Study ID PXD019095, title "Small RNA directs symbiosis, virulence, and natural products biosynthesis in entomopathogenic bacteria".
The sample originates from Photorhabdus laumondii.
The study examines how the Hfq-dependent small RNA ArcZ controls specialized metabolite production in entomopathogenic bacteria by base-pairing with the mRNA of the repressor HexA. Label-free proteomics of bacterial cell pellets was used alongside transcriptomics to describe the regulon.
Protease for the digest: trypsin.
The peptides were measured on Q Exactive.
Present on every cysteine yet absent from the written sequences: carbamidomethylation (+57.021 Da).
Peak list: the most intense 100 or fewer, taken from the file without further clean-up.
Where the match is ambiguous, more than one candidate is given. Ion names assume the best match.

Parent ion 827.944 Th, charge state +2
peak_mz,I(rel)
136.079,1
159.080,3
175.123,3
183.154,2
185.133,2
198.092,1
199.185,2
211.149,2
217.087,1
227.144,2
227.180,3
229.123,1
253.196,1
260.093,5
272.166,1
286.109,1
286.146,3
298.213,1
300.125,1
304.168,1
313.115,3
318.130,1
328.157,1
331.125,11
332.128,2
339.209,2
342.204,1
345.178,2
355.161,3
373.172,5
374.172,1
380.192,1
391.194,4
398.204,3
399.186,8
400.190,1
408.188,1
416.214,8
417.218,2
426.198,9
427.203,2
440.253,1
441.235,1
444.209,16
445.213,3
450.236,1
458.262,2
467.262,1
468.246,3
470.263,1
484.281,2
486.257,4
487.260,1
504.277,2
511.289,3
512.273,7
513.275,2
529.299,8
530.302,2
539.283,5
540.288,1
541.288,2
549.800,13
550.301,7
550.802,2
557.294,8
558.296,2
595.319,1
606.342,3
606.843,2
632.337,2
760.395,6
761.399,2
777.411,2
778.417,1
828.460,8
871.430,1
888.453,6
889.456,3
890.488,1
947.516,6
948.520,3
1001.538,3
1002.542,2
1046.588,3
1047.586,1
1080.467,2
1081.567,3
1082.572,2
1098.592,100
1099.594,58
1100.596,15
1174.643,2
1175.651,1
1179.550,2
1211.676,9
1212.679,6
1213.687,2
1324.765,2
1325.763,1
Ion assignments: y3 +SER = 391.194, y4 +L = 504.277, y5 +Q = 632.337, y6 +Q = 760.395, y7 +Q = 888.453, y8 +L = 1001.538, y9 +P = 1098.592, y9 2+ = 549.800, y10 +L = 1211.676, y10 2+ = 606.342, y11 +L = 1324.765, b4 = 331.125, b5 +L = 444.209, b6 +L = 557.294, y7-NH3 = 871.430, y9-NH3 = 1081.567, y9-NH3 2+ = 541.288, b4-H2O = 313.115, b5-H2O = 426.198, b6-H2O = 539.283, a5 = 416.214, a6 = 529.299, internal LL-CO = 199.185, internal SE = 217.087, internal LL = 227.180, internal SGD = 260.093, internal GDL = 286.146, internal PLQ = 339.209, internal DLL = 342.204, internal SGDL = 373.172, internal PLQQ = 467.262, internal PLQQQ = 595.319, b4 isotope = 332.128, internal SGDL isotope = 374.172, a5 isotope = 417.218, b5-H2O isotope = 427.203, b5 isotope = 445.213, a6 isotope = 530.302, b6-H2O isotope = 540.288, y9 2+ isotope = 550.301, y9 2+ 2nd isotope = 550.802, b6 isotope = 558.296, y10 2+ isotope = 606.843, y6 isotope = 761.399, y7 isotope = 889.456, y8 isotope = 1002.542, y9-NH3 isotope = 1082.572, y9 isotope = 1099.594, y9 2nd isotope = 1100.596, y10 isotope = 1212.679, y10 2nd isotope = 1213.687, y11 isotope = 1325.763
First choice: ASGDLLPLQQQLSER
Est. probability: 0.99
Mods: none; Elemental formula: C70H119N21O25; Share of listed intensity explained: 78%; Bond coverage: 9 of 14; Protein match: Photorhabdus luminescens subsp. laumondii TTO1 complete genome segment 17/17 (plu4903, Q7MXZ6); Position in protein: 550-564; Species: Photorhabdus laumondii